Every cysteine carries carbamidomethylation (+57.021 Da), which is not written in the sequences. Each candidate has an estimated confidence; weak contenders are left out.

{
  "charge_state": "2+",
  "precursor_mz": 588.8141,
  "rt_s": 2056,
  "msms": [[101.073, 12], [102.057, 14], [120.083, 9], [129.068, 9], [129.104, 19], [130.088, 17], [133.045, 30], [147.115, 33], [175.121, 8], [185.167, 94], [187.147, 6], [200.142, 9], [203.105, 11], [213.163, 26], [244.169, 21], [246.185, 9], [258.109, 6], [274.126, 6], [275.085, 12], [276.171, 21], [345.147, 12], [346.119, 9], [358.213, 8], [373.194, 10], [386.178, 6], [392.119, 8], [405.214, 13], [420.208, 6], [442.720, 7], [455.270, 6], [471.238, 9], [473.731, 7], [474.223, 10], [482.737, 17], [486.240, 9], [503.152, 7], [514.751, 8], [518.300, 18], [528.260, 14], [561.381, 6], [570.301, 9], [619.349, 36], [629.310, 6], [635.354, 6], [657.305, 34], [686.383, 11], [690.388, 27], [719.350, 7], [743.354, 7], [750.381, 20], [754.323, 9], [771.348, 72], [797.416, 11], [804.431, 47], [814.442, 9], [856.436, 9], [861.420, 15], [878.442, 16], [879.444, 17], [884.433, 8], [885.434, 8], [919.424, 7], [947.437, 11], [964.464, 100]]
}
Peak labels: 964.464 [y8], 185.167 [a2], 804.431 [y7], 619.349 [y5], 133.045 [immonium C(cam)], 690.388 [y6], 213.163 [b2], 276.171 [y2], 518.300 [y4], 482.737 [y8++], 102.057 [immonium E], 405.214 [y3], 275.085 [internal-CN], 947.437 [y8-NH3], 373.194 [b3], 474.223 [y8-NH3++], 175.121 [y1], 885.434 [b8-NH3 M+1], 884.433 [b8-NH3], 473.731 [y8-H2O++], 274.126 [internal-IC]
ID: VICNATLETR
Match confidence: 99%
Other contenders: none in contention
Mods: only the fixed ones; Monoisotopic mass: 1175.5969 Da; Precursor error: +14.3 ppm; Explained intensity: 49%; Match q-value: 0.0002; Observed mass: 1175.614 Da
Further peaks fit a co-eluting peptide: ARENGENIQDEM[+15.9949]LVK [z=3] - 147.115 [y1], 246.185 [y2], 471.238 [b4], 528.260 [b5], 635.354 [y5], 657.305 [b6], 750.381 [y6], 771.348 [b7], 878.442 [y7]

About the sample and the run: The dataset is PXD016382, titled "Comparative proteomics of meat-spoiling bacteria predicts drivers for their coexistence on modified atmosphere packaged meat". Experimental condition: material: bacterial cells; medium: meat simulation medium; time: exponential growth phase. Digestion: trypsin. Acquisition details: instrument Q Exactive HF-X, fragmentation HCD.